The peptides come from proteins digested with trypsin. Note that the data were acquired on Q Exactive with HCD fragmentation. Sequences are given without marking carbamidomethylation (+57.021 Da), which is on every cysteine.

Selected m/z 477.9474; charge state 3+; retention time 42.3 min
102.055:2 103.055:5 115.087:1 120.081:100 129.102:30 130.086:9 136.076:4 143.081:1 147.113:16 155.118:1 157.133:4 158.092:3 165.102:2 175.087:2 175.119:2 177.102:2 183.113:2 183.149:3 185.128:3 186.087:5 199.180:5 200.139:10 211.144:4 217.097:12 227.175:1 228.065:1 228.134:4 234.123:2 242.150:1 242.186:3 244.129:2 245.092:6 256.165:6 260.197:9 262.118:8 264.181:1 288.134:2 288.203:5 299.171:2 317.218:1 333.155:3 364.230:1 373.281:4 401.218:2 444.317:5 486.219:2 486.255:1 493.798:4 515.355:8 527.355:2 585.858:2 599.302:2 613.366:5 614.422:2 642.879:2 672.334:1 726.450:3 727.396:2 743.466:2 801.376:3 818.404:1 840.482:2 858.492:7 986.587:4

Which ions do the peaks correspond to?
147.113 = y1 +K; 260.197 = y2 +I; 373.281 = y3 +L; 444.317 = y4 +A; 515.355 = y5 +A; 614.422 = y6 +V; 743.466 = y7 +E; 858.492 = y8 +D; 986.587 = y9 +K; 493.798 = y9++; 585.858 = y11++ +AL; 642.879 = y12++ +N; 262.118 = b2 +FN; 333.155 = b3 +A; 818.404 = b7; 129.102 = y1-H2O; 130.086 = y1-NH3; 242.186 = y2-H2O; 840.482 = y8-H2O; 245.092 = b2-NH3; 672.334 = b6-NH3; 801.376 = b7-NH3; 234.123 = a2; 115.087 = int AA-CO; 143.081 = int AA; 157.133 = int AL-CO; 158.092 = int NA-CO; 185.128 = int AL; 186.087 = int NA; 199.180 = int LI-CO; 227.175 = int LI; 242.150 = int VAA; 244.129 = int KD; 256.165 = int AAL; 299.171 = int NAL; 486.255 = int LKDE; 102.055 = immonium E; 120.081 = immonium F

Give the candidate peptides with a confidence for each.
FNALKDEVAALIK
Confidence: very high, 99%

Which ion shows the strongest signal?
At m/z 120.081: immonium F, corresponding to the immonium ion of phenylalanine.

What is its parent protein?
Elongation factor 1-alpha (tuf, O27132, Methanothermobacter thermautotrophicus), residues 148 to 160.

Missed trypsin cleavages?
1 missed: after K5.